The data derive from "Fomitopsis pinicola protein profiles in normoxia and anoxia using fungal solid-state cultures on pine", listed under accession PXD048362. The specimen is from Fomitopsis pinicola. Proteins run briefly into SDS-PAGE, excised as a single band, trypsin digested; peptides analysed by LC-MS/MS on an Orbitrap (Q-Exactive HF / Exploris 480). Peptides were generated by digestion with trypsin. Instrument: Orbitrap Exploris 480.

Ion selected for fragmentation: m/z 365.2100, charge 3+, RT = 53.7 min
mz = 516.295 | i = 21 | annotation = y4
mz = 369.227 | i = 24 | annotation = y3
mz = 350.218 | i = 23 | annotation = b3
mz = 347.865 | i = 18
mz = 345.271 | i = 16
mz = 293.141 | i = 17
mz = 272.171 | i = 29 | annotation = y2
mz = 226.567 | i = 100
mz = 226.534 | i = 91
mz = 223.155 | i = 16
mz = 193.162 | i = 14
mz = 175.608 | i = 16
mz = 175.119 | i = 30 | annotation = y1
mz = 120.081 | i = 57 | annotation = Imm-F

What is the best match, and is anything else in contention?
1) VIHIDFPPR (0.99)